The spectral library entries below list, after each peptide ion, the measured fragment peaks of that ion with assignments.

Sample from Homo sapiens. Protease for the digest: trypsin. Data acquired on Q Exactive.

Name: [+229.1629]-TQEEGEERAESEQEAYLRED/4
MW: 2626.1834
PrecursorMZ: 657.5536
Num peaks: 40
110.071 47
112.086 13 imm R-NH3
136.061 12
136.075 100 imm Y
159.091 14
169.133 15
172.060 18
175.118 58
176.159 12
184.096 11
197.128 12
210.024 19
230.170 68 whole tag
241.081 18
245.076 13 y2-H2O
249.159 14
253.165 16
269.123 13
326.172 13
344.181 18
376.274 79
419.189 17 y3
459.277 20 b2
463.307 38
475.344 14
532.271 36 y4
557.364 21
576.391 13
588.318 26 b3
691.417 14
695.333 53 y5
717.362 17 b4
732.308 14
766.371 39 y6
788.866 34
802.865 26 b12++
852.895 14
895.409 19 y7
903.424 15 b6
948.384 21
Confidence: confident, 99%